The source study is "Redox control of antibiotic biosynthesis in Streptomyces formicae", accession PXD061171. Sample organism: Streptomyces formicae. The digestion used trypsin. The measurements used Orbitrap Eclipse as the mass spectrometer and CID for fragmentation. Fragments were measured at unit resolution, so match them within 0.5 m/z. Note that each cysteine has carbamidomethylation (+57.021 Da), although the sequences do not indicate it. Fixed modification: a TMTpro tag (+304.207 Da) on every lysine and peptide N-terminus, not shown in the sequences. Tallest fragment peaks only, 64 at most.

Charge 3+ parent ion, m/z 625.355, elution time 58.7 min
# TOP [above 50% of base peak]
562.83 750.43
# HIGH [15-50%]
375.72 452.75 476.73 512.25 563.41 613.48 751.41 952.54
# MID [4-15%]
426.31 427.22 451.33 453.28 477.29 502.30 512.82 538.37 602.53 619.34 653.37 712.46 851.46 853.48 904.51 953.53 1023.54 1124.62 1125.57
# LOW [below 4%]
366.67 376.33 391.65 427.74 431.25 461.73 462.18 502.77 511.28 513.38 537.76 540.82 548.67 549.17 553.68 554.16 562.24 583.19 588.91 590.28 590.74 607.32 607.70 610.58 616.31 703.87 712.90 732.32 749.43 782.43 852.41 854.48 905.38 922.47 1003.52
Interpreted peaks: 451.33 [y1+ +K], 538.37 [y2+ +S], 653.37 [y3+ +D], 750.43 [y4+ +P], 375.72 [y4++], 851.46 [y5+ +T], 426.31 [y5++], 922.47 [y6+ +A], 461.73 [y6++], 782.43 [b5+], 853.48 [b6+ +A], 427.22 [b6++], 952.54 [b7+ +V], 476.73 [b7++], 1023.54 [b8+ +A], 512.25 [b8++], 1124.62 [b9+ +T], 562.83 [b9++], 712.46 [b12++ +PDS], 904.51 [y6-H2O+], 452.75 [y6-H2O++], 502.30 [y7-H2O++], 602.53 [b10-H2O++], 751.41 [y4+ isotope], 852.41 [y5+ isotope], 854.48 [b6+ isotope], 905.38 [y6-H2O+ isotope], 953.53 [b7+ isotope], 1125.57 [b9+ isotope]
Likeliest peptide: YASGVAVATPDSK
Probability: 99%
Modified residues: only the fixed ones
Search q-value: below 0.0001
Protein match: UDP-N-acetylglucosamine--N-acetylmuramyl-(pentapeptide) pyrophosphoryl-undecaprenol N-acetylglucosamine transferase (murG, A0A291Q647)
Species: Streptomyces formicae
Measured neutral mass: 1873.043 Da
Stretches of unproven order: Y1-V5